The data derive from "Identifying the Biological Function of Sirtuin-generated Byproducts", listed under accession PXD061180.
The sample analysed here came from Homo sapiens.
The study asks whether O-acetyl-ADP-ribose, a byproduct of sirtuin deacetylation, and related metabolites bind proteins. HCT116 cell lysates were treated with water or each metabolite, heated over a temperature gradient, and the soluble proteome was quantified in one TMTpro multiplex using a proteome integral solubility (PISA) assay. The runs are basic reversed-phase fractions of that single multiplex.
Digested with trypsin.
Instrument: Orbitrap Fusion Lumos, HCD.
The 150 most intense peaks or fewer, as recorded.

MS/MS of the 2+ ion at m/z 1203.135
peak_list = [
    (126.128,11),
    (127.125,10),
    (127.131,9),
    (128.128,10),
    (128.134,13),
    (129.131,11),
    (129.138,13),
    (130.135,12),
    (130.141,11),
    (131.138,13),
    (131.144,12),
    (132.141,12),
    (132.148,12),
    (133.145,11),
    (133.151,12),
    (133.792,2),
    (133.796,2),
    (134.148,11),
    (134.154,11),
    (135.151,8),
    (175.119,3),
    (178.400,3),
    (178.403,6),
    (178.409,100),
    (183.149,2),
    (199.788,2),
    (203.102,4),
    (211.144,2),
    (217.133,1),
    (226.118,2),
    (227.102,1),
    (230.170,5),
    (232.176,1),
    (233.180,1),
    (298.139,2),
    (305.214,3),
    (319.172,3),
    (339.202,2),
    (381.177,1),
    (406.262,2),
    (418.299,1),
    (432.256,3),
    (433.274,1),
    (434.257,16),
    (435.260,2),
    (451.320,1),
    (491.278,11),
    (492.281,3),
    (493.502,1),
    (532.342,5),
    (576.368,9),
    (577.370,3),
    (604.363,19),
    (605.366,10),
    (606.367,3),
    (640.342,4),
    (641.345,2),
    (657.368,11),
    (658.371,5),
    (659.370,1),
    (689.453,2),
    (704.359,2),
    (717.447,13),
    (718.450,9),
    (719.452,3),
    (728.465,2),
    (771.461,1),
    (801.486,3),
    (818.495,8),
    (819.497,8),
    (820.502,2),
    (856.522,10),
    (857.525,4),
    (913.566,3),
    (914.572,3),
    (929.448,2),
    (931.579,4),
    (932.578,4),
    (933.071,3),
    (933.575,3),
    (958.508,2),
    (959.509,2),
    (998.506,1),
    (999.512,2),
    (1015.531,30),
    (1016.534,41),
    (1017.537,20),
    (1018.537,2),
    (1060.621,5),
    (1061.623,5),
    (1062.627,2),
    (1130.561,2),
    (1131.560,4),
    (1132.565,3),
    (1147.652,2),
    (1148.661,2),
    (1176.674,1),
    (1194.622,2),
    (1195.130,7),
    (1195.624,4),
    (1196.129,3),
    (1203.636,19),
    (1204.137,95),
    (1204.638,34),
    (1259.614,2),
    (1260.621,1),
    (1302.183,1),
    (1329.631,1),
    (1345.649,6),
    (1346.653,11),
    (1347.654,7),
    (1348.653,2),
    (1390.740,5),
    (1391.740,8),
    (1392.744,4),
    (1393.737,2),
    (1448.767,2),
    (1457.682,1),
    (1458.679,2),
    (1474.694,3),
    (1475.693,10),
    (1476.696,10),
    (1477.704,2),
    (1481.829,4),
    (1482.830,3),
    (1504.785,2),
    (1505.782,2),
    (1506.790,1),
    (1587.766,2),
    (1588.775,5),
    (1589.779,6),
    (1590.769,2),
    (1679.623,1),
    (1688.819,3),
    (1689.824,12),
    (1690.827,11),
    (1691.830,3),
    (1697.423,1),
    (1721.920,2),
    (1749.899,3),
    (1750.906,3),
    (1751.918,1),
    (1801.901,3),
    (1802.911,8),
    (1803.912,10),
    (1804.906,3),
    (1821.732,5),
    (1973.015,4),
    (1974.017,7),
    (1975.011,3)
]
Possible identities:
1. (+304.21)-EGIITIESQDGGPFPQLGSR (prob. 0.99)
Intensity explained: 47%
Backbone bonds with an ion: 16 of 19
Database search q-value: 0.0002
Stretches of unproven order: P13-F14, P15-Q16, G18-S19
Marked peaks:
y10: 1015.531
b3: 604.363
b1: 434.257
b4: 717.447
reporter ion: 128.134
reporter ion: 131.138
reporter ion: 129.138
reporter ion: 131.144
reporter ion: 130.135
reporter ion: 132.141
reporter ion: 132.148
reporter ion: 133.151
reporter ion: 133.145
reporter ion: 130.141
reporter ion: 134.154
reporter ion: 129.131
reporter ion: 134.148
reporter ion: 126.128
y6: 657.368
b2: 491.278
b3 isotope: 605.366
reporter ion: 128.128
reporter ion: 127.125
a3: 576.368
reporter ion: 127.131
b4 isotope: 718.450
b5 isotope: 819.497
reporter ion: 135.151
b5: 818.495
b10 isotope: 1391.740
b16: 1974.017
y13: 1345.649
b7: 1060.621
b7 isotope: 1061.623
y6 isotope: 658.371
b10: 1390.740
b6 isotope: 932.578
b10 2nd isotope: 1392.744
b6: 931.579
y6-NH3: 640.342
y1: 175.119
cleaved tag: 305.214
y3: 319.172
y14: 1474.694
b2 isotope: 492.281
b16 isotope: 1975.011
y4: 432.256
b6-H2O: 913.566
b6-H2O isotope: 914.572
y16: 1688.819
b4 2nd isotope: 719.452
b6 2nd isotope: 933.575
a3 isotope: 577.370
y17: 1801.901
b3 2nd isotope: 606.367
b1 isotope: 435.260
b5 2nd isotope: 820.502
y6-NH3 isotope: 641.345
a1: 406.262
y9: 958.508
b12 isotope: 1505.782
b8 isotope: 1148.661
b10 3rd isotope: 1393.737
int(PQL): 339.202
a4: 689.453
y9 isotope: 959.509
y15: 1587.766
precursor-NH3++: 1194.622
y11: 1130.561
y10-NH3 isotope: 999.512
b8: 1147.652
b12: 1504.785
b7 2nd isotope: 1062.627
y10-NH3: 998.506
b12 2nd isotope: 1506.790
y6 2nd isotope: 659.370